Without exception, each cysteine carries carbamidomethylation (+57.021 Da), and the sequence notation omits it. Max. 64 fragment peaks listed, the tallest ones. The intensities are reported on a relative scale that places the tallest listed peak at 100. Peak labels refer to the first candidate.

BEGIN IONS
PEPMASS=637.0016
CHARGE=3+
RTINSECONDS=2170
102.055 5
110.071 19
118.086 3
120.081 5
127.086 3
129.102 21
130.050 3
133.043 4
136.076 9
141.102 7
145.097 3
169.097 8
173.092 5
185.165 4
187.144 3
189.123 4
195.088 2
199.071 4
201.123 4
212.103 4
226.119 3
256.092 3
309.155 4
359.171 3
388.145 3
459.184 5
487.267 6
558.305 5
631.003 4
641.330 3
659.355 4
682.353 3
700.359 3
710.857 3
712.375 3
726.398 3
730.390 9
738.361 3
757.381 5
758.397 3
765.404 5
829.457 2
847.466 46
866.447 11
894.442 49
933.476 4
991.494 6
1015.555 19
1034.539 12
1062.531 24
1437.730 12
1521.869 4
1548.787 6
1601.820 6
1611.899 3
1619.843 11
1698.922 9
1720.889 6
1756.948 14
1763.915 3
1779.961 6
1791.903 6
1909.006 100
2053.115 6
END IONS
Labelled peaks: y1 118.09 | y2 189.12 | y8 847.47 | y10 1015.56 | y15 1521.87 | y18 1779.96 | b1 130.05 | b4 388.15 | b5 459.18 | b7 700.36 | b8 757.38 | b9 894.44 | b10 991.49 | b11 1062.53 | b14++ 710.86 | b15 1548.79 | b16 1619.84 | b17 1720.89 | b18 1791.90 | y8-H2O 829.46 | b2-H2O 199.07 | b3-H2O 256.09 | b7-H2O 682.35 | b16-H2O 1601.82 | a1 102.06 | a9 866.45 | a11 1034.54 | a18 1763.92 | precursor-H2O+++ 631.00 | PA-CO internal 141.10 | AT-CO internal 145.10 | PA internal 169.10 | AT internal 173.09 | GH internal 195.09 | PN internal 212.10 | PNF internal 359.17 | PNFK internal 487.27 | PNFKA internal 558.31 | PNFKAT internal 659.36 | imm(H) 110.07 | imm(F) 120.08
Plausible peptides:
- (+42.01)-SSGNAKIGHPAPNFKATAV (prob. 0.99)
Error: -1.3 ppm; Source protein: Peroxiredoxin-1 (PRDX1, Q06830); Residues: 2-20; Taxon: Homo sapiens; Residues the ladder does not order: S2-N4, K6-I7, P12-F14

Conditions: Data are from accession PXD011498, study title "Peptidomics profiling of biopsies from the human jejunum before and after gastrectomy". Organism(s): Homo sapiens. The sample: material: jejunum biopsy tissue; extract: peptides, guanidine HCl homogenate, acetonitrile precipitation, HLB solid phase extraction, reduced and alkylated. The experiment did not involve protease digestion of the sample. These spectra were measured on Q Exactive.